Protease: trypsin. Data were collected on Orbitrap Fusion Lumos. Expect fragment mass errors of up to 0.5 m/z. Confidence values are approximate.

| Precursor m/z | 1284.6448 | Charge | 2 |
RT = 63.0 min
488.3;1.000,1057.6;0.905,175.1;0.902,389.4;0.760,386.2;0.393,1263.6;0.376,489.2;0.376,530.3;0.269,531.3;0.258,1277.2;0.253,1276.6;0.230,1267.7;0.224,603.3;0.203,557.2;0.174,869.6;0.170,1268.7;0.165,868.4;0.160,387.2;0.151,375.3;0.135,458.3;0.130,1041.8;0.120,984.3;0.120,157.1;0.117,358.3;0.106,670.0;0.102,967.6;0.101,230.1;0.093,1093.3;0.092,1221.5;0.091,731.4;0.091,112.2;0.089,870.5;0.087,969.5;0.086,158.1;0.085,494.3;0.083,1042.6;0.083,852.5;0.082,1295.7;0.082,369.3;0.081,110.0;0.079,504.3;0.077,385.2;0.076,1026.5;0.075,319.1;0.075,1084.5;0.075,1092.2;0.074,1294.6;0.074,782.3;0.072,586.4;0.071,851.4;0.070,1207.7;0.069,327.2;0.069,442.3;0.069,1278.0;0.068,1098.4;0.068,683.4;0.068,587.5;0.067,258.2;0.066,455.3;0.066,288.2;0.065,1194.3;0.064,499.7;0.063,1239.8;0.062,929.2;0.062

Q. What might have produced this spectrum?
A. TQRPSTC(cam)NTVETLLVHQDIAER
How sure: 0.99
Other contenders: -

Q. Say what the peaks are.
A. 175.1 -> y1, 375.3 -> y3, 488.3 -> y4, 603.3 -> y5, 731.4 -> y6, 868.4 -> y7, 967.6 -> y8, 1294.6 -> y11, 869.6 -> y15 2+, 1092.2 -> y19 2+, 230.1 -> b2, 386.2 -> b3, 157.1 -> y1-H2O, 586.4 -> y5-NH3, 851.4 -> y7-NH3, 369.3 -> b3-NH3, 358.3 -> a3, 455.3 -> a4, 110.0 -> imm(H), 489.2 -> y4 M+1

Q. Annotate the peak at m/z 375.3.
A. Ion: y3. m/z: 375.3. Corresponds to the last 3 residues (AER), charge 1+.

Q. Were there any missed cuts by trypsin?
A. None were missed.

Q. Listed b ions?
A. b2 and b3.

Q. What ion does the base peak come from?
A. The peak at m/z 488.3 comes from y4, that is, the last 4 residues (IAER), charge 1+.